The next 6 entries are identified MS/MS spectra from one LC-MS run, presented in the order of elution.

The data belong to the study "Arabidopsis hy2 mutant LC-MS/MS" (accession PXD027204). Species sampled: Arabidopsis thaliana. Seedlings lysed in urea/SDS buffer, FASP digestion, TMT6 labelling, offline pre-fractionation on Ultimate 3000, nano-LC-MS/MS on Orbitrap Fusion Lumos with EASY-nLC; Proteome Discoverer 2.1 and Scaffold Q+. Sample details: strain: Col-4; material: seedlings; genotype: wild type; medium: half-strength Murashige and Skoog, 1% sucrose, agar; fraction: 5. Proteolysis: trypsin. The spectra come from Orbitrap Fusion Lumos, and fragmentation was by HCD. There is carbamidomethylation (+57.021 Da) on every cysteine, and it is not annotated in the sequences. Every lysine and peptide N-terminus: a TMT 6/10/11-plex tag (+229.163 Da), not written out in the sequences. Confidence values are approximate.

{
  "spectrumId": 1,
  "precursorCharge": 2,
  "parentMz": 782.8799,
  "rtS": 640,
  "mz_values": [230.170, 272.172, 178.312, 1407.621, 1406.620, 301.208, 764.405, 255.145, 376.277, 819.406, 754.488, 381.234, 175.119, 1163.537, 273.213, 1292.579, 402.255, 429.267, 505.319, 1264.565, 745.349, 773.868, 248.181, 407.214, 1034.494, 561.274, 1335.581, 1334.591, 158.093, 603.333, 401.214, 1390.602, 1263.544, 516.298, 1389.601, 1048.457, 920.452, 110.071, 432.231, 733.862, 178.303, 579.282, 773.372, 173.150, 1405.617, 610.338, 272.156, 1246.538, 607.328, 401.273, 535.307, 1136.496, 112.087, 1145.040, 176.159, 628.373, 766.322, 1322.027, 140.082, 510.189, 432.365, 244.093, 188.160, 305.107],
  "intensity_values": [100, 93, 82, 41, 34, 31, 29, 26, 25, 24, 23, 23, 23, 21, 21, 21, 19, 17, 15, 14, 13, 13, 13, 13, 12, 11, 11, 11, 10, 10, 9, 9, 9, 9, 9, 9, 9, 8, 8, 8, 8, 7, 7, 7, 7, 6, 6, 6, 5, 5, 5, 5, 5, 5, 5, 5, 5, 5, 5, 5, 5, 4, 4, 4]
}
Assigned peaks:
y1+: 175.119
y2+: 272.172
y3+: 401.214
y6+: 745.349
y9+: 1048.457
y11+: 1263.544
b1+: 301.208
b2+: 429.267
b3+: 516.298
b4+: 603.333
b6+: 819.406
b7+: 920.452
b8+: 1034.494
b9+: 1163.537
b10+: 1292.579
y1-NH3+: 158.093
y2-NH3+: 255.145
a1+: 273.213
a2+: 401.273
prec-H2O++: 773.372
prec-NH3++: 773.868
imm R-NH3: 112.087
cleaved tag: 230.170
Peptide candidates:
1. AQSSSETNEEPR selected as M+1 99%
Precursor neutral mass: 1563.745 Da (M+1 peak)

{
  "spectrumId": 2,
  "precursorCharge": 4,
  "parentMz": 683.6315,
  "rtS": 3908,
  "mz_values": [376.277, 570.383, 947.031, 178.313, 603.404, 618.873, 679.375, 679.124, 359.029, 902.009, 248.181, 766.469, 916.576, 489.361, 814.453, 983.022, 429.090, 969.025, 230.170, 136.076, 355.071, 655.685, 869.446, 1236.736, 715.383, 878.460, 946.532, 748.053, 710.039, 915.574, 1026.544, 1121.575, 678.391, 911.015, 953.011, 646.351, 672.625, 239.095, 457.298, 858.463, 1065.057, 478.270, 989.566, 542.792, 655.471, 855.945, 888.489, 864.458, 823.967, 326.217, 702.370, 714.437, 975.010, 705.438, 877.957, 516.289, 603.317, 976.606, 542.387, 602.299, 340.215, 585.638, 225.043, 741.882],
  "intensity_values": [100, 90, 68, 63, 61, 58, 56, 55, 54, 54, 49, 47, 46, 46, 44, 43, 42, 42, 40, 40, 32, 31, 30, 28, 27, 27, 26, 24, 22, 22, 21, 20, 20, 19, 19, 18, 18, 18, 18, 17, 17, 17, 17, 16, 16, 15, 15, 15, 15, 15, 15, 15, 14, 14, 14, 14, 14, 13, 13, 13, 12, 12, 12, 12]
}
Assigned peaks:
y1+: 376.277
y2+: 489.361
y3+: 603.404
y4+: 766.469
y6+: 976.606
y12++: 823.967
y13++: 888.489
y14++: 953.011
y15++: 1026.544
b4++: 340.215
b6++: 478.270
b7++: 542.792
b13++: 877.957
b13+++: 585.638
b15++: 983.022
b15+++: 655.685
b16+++: 710.039
b17++: 1121.575
b17+++: 748.053
b10-NH3++: 741.882
b13-NH3++: 869.446
prec-NH3++++: 679.124
imm Y: 136.076
cleaved tag: 230.170
prec-NH3++++ 13C: 679.375
b13++ 13C: 878.460
Peptide candidates:
1. RGHVFEEMQRPGTPLYNIK selected as M+1 99%
Precursor neutral mass: 2730.497 Da (M+1 peak)

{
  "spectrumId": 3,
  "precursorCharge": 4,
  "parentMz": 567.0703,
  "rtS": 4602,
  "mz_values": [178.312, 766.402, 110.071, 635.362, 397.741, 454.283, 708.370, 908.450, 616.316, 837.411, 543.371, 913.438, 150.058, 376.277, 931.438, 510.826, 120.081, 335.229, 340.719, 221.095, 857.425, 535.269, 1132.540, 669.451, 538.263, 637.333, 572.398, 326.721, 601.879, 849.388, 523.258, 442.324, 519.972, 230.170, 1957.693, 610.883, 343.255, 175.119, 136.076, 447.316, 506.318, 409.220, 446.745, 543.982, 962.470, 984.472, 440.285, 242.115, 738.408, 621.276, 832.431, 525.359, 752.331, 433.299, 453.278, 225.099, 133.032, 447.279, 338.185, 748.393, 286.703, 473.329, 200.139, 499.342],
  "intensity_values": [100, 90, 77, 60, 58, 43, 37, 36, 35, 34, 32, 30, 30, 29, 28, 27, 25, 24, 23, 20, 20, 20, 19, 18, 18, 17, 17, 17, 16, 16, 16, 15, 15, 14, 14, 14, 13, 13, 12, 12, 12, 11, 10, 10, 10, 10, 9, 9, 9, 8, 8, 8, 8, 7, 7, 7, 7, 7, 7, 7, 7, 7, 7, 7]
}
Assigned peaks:
y1+: 175.119
y2+: 338.185
y3+: 409.220
y4+: 538.263
y5+: 637.333
y6+: 708.370
y7+: 837.411
y8+: 908.450
y9++: 523.258
y10+: 1132.540
b1+: 343.255
b2+: 442.324
b3+: 543.371
b4++: 340.719
b5++: 397.741
b6++: 454.283
b7++: 510.826
b9++: 610.883
b10+++: 453.278
b12+++: 519.972
b3-H2O+: 525.359
b9-H2O++: 601.879
int. SH: 225.099
imm H: 110.071
imm Y: 136.076
cleaved tag: 230.170
Peptide candidates:
1. LVTHNLLISHAEAVEAYR 99%
Precursor neutral mass: 2264.252 Da | Termini: one end was not made by the enzyme

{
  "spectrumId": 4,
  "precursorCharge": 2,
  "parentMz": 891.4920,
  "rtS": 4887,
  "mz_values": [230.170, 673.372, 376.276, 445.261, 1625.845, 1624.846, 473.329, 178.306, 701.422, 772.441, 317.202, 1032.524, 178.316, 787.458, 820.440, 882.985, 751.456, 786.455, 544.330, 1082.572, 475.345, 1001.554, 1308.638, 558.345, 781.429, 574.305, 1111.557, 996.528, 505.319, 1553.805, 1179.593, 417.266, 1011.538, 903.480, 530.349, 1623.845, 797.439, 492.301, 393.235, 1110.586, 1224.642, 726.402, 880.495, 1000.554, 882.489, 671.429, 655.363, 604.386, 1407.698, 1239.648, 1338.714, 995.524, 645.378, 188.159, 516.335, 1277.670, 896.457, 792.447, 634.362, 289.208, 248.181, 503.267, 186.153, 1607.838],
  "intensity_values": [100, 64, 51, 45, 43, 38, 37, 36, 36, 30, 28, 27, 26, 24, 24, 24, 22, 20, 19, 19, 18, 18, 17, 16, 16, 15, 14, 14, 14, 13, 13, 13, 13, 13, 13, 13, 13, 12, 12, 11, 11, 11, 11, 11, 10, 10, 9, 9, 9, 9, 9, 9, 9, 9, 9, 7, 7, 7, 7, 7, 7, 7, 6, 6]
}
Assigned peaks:
y1+: 376.276
y2+: 505.319
y3+: 634.362
y4+: 781.429
y5+: 896.457
y6+: 995.524
b1+: 317.202
b2+: 445.261
b3+: 558.345
b4+: 671.429
b5+: 786.455
b7+: 1000.554
a1+: 289.208
a2+: 417.266
a3+: 530.349
cleaved tag: 230.170
b5+ 13C: 787.458
y6+ 13C: 996.528
b7+ 13C: 1001.554
Peptide candidates:
1. SQIIDVDFEEK selected as M+1 99%
Precursor neutral mass: 1780.969 Da (M+1 peak)

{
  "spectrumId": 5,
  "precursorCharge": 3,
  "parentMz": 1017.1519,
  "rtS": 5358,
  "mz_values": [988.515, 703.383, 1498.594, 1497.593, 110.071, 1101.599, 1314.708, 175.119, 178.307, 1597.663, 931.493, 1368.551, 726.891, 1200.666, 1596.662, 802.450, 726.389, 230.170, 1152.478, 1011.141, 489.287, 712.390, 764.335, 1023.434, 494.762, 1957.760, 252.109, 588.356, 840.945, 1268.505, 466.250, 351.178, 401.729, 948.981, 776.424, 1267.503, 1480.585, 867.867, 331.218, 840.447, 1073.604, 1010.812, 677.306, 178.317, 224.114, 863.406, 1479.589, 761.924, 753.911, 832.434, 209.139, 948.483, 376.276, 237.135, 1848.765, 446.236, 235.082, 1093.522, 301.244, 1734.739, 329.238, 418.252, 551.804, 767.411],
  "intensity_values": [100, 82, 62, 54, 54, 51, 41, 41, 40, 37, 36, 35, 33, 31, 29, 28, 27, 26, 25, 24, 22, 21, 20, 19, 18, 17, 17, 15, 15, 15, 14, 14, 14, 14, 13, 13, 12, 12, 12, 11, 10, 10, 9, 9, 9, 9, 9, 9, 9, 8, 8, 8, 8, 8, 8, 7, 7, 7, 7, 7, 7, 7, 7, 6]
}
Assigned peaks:
y1+: 175.119
y4+: 446.236
y6+: 677.306
y7+: 764.335
y8+: 863.406
y9+: 1023.434
y10+: 1152.478
y11+: 1267.503
y12+: 1368.551
y13+: 1497.593
y14+: 1596.662
b1+: 331.218
b2+: 418.252
b3+: 489.287
b4+: 588.356
b5+: 703.383
b6+: 802.450
b7+: 931.493
b8+: 988.515
b9+: 1101.599
b10+: 1200.666
b11+: 1314.708
b12++: 726.389
b14++: 840.447
b16++: 948.483
y13-H2O+: 1479.589
b13-NH3++: 767.411
a9+: 1073.604
prec-NH3+++: 1010.812
int. HV-CO: 209.139
int. NH-CO: 224.114
int. HV: 237.135
int. NH: 252.109
int. VNH: 351.178
imm H: 110.071
cleaved tag: 230.170
b12++ 13C: 726.891
b14++ 13C: 840.945
b16++ 13C: 948.981
prec-NH3+++ 13C: 1011.141
y11+ 13C: 1268.505
y13-H2O+ 13C: 1480.585
y13+ 13C: 1498.594
y14+ 13C: 1597.663
Peptide candidates:
1. TSAVDVEGIVNHVETDECVSACGVDR selected as M+2 99%
Precursor neutral mass: 3048.434 Da (M+2 peak)

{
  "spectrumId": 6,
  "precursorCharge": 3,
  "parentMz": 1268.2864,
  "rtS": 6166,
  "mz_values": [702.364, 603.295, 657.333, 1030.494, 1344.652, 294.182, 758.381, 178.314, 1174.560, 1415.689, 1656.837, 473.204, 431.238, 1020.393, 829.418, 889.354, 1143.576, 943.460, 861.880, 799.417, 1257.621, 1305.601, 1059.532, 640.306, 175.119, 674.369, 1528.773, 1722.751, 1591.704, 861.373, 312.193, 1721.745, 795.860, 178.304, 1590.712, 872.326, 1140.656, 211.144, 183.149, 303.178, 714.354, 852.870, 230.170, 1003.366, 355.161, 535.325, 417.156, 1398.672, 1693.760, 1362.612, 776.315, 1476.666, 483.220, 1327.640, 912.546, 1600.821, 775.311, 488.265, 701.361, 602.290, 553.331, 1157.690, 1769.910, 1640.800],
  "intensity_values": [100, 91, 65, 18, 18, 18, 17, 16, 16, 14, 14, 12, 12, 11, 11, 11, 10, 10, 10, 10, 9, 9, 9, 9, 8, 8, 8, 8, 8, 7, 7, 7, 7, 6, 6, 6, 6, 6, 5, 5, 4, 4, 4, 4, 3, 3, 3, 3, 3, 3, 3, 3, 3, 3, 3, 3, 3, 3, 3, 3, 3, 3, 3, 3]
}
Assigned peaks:
y1+: 175.119
y2+: 303.178
y5+: 657.333
y6+: 758.381
y7+: 829.418
y8+: 943.460
y9+: 1030.494
y10+: 1143.576
y11+: 1257.621
y12+: 1344.652
y13+: 1415.689
y14+: 1528.773
y16+: 1656.837
y17+: 1769.910
b4+: 488.265
b5+: 603.295
b6+: 702.364
b7+: 799.417
b9+: 1059.532
b10+: 1174.560
b11+: 1305.601
b12+: 1362.612
b13+: 1476.666
b14+: 1590.712
b15+: 1721.745
y5-NH3+: 640.306
y13-NH3+: 1398.672
a6+: 674.369
a15+: 1693.760
int. PL-CO: 183.149
int. PL: 211.144
int. VPP: 294.182
int. PLT: 312.193
int. PEQ: 355.161
int. MGNN: 417.156
int. PPYD: 473.204
int. PEQQ: 483.220
int. PLTIGA: 553.331
cleaved tag: 230.170
b14+ 13C: 1591.704
b15+ 13C: 1722.751
Peptide candidates:
1. GGSGDVPPYDMGNNMPLTIGALASNLSNATPEQQR selected as M+1 99%
Precursor neutral mass: 3801.837 Da (M+1 peak)